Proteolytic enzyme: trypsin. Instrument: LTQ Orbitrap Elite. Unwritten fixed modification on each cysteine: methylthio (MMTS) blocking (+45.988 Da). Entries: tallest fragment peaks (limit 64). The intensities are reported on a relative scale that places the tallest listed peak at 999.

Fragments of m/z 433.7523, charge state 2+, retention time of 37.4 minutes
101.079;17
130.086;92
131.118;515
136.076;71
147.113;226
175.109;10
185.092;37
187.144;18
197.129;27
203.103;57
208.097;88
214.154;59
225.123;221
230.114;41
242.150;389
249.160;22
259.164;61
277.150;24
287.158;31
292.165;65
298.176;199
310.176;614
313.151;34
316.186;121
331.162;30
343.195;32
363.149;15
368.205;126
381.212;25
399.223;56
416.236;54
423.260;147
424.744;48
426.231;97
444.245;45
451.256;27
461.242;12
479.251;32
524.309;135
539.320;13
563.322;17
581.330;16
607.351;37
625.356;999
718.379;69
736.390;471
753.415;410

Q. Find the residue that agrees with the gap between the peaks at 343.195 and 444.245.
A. With a residue mass of 101.048, threonine (T) matches the gap of 101.050.

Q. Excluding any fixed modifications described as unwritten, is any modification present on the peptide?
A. No reportable modification.

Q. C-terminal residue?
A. Lysine, i.e. K.

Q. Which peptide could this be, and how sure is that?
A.
* LQTTIYK, 0.99

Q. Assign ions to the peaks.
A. y1-NH3 at 130.086 | imm. Y at 136.076 | y1 at 147.113 | int. TT-CO at 175.109 | int. TT-H2O at 185.092 | int. TT at 203.103 | a2 at 214.154 | b2-NH3 at 225.123 | int. QT at 230.114 | b2 at 242.150 | y2-H2O at 292.165 | int. TTI-H2O at 298.176 | y2 at 310.176 | int. QTT-H2O at 313.151 | int. TTI at 316.186 | int. QTT at 331.162 | b3 at 343.195 | y6-H2O^2 at 368.205 | y3 at 423.260 | p-H2O^2 at 424.744 | b4-H2O at 426.231 | b4 at 444.245 | int. TTIY at 479.251 | y4 at 524.309 | b5-H2O at 539.320 | y5-H2O at 607.351 | y5 at 625.356 | y6-NH3 at 736.390 | y6 at 753.415

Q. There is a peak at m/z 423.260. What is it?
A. m/z 423.260 is identified as y3, representing the last 3 residues (IYK), charge 1+.

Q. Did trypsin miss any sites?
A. Zero missed sites.

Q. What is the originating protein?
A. Beta/gamma crystallin 'Greek key' domain-containing protein (POCTA_138.1.T1590056, A0A8S1YK80, Paramecium octaurelia), residues 452 to 458; it is shared, with other genes numbering 1.

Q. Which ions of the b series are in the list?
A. b2, b3 and b4.